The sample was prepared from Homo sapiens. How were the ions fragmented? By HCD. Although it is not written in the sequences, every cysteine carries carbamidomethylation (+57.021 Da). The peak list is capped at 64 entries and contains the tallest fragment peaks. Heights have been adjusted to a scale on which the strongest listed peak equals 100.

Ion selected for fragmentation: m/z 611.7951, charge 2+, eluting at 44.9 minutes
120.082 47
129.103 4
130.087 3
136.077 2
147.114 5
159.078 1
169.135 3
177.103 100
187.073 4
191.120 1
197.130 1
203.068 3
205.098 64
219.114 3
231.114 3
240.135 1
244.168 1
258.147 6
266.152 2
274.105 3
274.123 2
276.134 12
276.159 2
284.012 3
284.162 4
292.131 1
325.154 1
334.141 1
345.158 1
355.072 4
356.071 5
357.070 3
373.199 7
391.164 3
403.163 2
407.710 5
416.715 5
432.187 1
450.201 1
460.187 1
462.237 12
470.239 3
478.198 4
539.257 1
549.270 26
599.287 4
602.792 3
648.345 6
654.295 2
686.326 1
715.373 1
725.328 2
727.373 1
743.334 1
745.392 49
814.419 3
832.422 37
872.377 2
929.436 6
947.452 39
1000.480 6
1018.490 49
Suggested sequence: GFADSPVSWEK, probability 99%
Chemical formula: C56H79N13O18 | Theoretical neutral mass: 1221.5666 Da | Precursor mass error: +7.4 ppm | Share of listed intensity explained: 94% | Backbone bonds with an ion: 9 of 10 | Order taken from the database: G1-F2
Labelled peaks: 177.103 a2+, 205.098 b2+, 745.392 y6+, 1018.490 y9+, 120.082 Imm-F, 947.452 y8+, 832.422 y7+, 549.270 y4+, 462.237 y3+, 276.134 b3+, 373.199 y6++, 929.436 y8-H2O+, 648.345 y5+, 1000.480 y9-H2O+, 258.147 y2-H2O+, 416.715 y7++, 147.114 y1+, 407.710 y7-H2O++, 599.287 internal PVSWE, 478.198 b5+, 187.073 internal AD, 284.162 internal SPV, 129.103 y1-H2O+, 602.792 precursor-H2O++, 203.068 internal DS, 169.135 internal PV-CO, 219.114 internal FA, 130.087 y1-NH3+, 274.105 internal ADS, 391.164 b4+, 814.419 y7-H2O+, 470.239 internal PVSW, 276.159 y2+, 266.152 internal SPV-H2O, 274.123 internal SW, 403.163 internal SWE, 334.141 internal FAD, 450.201 a5+, 191.120 internal FA-CO, 197.130 internal PV, 159.078 internal AD-CO, 743.334 b8-H2O+, 460.187 b5-H2O+